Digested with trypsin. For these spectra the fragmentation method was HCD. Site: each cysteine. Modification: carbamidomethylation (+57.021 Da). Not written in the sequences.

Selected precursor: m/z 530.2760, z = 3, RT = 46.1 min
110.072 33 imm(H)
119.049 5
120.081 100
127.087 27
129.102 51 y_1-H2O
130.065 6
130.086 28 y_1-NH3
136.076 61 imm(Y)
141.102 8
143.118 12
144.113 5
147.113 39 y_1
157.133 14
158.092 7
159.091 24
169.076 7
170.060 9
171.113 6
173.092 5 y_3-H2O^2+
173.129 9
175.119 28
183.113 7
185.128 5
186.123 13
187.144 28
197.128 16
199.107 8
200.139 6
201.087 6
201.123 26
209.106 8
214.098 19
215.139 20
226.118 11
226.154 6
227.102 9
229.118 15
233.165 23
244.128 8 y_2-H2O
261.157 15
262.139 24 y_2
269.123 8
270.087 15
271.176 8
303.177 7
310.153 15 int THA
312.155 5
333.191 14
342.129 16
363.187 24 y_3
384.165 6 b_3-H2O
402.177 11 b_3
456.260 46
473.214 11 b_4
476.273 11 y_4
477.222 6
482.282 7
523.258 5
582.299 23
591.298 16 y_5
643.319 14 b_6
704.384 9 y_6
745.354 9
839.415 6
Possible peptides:
1. YTHALGLELDLTDK - leaning
2. YTHALGLELDLSEK - doubtful